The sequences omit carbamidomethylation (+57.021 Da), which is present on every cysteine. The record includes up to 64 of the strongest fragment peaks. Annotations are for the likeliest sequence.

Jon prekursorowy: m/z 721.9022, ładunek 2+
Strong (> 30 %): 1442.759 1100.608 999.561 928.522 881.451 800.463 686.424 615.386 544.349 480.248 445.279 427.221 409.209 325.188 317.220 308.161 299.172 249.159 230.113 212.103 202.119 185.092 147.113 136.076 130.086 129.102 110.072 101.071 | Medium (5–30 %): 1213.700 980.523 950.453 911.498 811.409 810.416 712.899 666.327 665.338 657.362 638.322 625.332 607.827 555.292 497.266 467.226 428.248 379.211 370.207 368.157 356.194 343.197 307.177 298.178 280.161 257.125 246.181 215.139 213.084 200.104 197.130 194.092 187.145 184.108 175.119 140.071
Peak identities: 101.071 (a1), 129.102 (y1-H2O), 130.086 (y1-NH3), 147.113 (y1), 187.145 (TI-CO internal), 197.130 (TI-H2O internal), 200.104 (AQ internal), 202.119 (a2), 212.103 (b2-H2O), 213.084 (b2-NH3), 215.139 (TI internal), 230.113 (b2), 246.181 (y2), 257.125 (NAA internal), 299.172 (AVQ internal), 317.220 (y3), 325.188 (b3-H2O), 343.197 (b3), 356.194 (NAAV internal), 370.207 (AAVQ internal), 427.221 (b4-NH3), 428.248 (y4-NH3), 445.279 (y4), 497.266 (b5-H2O), 544.349 (y5), 615.386 (y6), 625.332 (b6-H2O), 686.424 (y7), 712.899 (prec-H2O++), 800.463 (y8), 810.416 (b8-H2O), 811.409 (b8-NH3), 881.451 (b9-H2O), 911.498 (y9-NH3), 928.522 (y9), 980.523 (b10-H2O), 999.561 (y10), 1100.608 (y11), 1213.700 (y12)
Possible peptides:
1. QTITAQNAAVQAVK [secure]
Molecular formula: C61H107N19O21 | Matched intensity: 66% | Bond coverage: 12 of 13 | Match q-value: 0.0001 | Observed mass: 1441.790 Da | Order not fixed by the main ion series: Q1-T2

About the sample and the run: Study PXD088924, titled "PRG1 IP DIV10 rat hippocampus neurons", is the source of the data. The material is from Rattus norvegicus. The sample: material: primary hippocampal neurons, immunoprecipitate; time: 10 days in vitro. Peptides were produced with trypsin as the protease. Instrument = Q Exactive HF-X. Multiply charged fragments may be listed at their singly charged m/z, since the data were charge-deconvoluted.